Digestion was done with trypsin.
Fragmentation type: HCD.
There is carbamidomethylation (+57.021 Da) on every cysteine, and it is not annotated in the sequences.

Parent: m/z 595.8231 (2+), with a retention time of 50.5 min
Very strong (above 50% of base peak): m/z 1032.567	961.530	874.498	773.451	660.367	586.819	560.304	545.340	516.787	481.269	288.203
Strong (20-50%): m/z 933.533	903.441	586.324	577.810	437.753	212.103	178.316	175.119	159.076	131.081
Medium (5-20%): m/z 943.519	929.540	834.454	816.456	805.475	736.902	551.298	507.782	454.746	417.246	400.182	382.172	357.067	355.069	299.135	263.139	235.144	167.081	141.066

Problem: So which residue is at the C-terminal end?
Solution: Arginine (R).

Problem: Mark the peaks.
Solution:
y1 +R	175.12
y2 +L	288.20
y3 +E	417.25
y4 +K	545.34
y5 +D	660.37
y6 +L	773.45
y7 +T	874.50
y7(2+)	437.75
y8 +S	961.53
y8(2+)	481.27
y9 +A	1032.57
y9(2+)	516.79
y10(2+) +S	560.30
b2 +AS	159.08
b9	903.44
y8-H2O	943.52
y9-H2O(2+)	507.78
y10-H2O(2+)	551.30
b2-H2O	141.07
b3-H2O	212.10
b4-H2O	299.14
b5-H2O	400.18
a2	131.08
precursor-H2O(2+)	586.82

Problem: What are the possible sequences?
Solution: ASASTLDKELR
Match confidence: near certain

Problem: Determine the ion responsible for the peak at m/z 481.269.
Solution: At m/z 481.269: y8(2+), corresponding to the last 8 residues (STLDKELR), charge 2+.

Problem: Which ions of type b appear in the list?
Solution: b2 and b9.

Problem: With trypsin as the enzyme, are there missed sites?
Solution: Total missed: 1 (after K8).

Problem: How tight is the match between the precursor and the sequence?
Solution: Error +1.2 ppm vs. calculated m/z 595.8224.